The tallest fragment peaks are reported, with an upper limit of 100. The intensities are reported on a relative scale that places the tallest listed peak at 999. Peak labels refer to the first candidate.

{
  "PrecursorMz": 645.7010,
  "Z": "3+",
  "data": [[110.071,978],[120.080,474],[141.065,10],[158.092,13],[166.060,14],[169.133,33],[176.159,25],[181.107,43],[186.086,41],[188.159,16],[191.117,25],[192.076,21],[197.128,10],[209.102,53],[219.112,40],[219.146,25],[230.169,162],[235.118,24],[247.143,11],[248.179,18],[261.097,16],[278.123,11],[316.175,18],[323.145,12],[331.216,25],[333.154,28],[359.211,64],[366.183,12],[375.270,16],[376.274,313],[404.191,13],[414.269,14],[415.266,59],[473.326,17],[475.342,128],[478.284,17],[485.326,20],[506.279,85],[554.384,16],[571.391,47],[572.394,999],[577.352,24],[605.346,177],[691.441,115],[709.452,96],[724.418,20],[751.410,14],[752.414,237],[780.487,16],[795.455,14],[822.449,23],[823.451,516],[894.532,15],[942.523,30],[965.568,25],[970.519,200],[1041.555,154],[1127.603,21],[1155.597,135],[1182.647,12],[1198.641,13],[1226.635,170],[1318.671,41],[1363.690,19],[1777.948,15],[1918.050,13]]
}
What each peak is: 376.274 y1, 475.342 y2, 572.394 y3, 709.452 y4, 780.487 y5, 894.532 y6, 965.568 y7, 359.211 b1, 506.279 b2, 605.346 b3, 752.414 b4, 823.451 b5, 970.519 b6, 1041.555 b7, 1155.597 b8, 1226.635 b9, 1363.690 b10, 554.384 y3-H2O, 691.441 y4-H2O, 331.216 a1, 478.284 a2, 577.352 a3, 724.418 a4, 795.455 a5, 942.523 a6, 1127.603 a8, 1198.641 a9, 158.092 AN-CO internal, 169.133 PV-CO internal, 181.107 AH-CO internal, 186.086 AN internal, 191.117 FA-CO internal, 197.128 PV internal, 209.102 AH internal, 219.112 FA internal, 219.146 FV-CO internal, 235.118 HP internal, 247.143 FV internal, 323.145 NAH internal, 333.154 FAN internal, 404.191 AFAN internal, 110.071 immonium H, 120.080 immonium F, 230.169 tag ion
Sequence: (tmt)-EFVFAFANAHPVK(tmt)
Confidence: high, 99%
Modified residues: a TMT 6/10/11-plex tag on the N-terminus and a TMT 6/10/11-plex tag on K13
Explained intensity: 93%
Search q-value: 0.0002
Precursor neutral mass: 1934.081 Da

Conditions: Biological source: Nematostella vectensis. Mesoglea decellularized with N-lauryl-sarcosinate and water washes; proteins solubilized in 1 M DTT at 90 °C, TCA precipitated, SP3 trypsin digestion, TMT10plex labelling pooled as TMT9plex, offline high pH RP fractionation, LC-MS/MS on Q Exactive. Proteolysis was carried out with trypsin. These spectra were measured on Q Exactive.